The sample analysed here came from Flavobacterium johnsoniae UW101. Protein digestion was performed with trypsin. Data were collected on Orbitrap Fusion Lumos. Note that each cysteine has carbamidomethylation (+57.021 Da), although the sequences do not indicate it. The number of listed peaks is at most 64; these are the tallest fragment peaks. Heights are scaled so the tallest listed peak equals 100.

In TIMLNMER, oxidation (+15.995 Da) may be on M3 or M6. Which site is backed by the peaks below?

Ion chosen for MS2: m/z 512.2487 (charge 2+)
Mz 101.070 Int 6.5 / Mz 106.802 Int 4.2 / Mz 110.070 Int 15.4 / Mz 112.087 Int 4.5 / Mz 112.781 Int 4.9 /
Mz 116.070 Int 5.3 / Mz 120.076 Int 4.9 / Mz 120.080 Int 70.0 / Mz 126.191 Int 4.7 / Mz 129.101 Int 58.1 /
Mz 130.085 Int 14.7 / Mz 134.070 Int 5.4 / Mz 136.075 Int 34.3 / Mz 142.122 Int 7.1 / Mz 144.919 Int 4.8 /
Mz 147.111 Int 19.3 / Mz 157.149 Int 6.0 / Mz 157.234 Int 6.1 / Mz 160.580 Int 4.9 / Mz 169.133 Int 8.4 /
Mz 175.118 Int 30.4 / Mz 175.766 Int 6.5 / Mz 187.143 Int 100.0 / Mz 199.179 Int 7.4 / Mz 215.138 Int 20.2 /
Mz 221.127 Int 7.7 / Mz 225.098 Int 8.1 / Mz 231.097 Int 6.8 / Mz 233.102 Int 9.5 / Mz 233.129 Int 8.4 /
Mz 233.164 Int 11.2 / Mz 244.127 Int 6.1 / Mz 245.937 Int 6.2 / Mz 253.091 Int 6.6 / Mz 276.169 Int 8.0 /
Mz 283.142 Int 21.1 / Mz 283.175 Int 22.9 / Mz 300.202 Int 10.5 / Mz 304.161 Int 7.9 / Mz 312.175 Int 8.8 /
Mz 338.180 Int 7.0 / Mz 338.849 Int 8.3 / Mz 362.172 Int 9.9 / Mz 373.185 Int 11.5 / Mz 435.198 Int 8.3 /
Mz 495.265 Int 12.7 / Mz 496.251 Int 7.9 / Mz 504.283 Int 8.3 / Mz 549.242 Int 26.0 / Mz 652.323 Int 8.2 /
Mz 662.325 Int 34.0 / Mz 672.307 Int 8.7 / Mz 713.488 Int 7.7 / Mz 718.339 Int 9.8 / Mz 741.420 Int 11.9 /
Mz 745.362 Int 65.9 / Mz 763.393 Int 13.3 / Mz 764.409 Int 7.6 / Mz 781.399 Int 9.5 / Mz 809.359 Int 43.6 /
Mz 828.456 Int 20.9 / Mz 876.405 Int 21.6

For b3 at 362.172, y4 at 549.242 and y5 at 662.325, M3 gives a match and placement on M6 gives none. Site: M3. Peptide: TIM(+15.99)LNMER.

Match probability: 0.95
Assignments:
y1	175.118
y2	304.161
y3	435.198
y4	549.242
y5	662.325
y6	809.359
b2	215.138
b3	362.172
y6-CH4SO	745.362
a2	187.143
Imm-R-NH3	112.087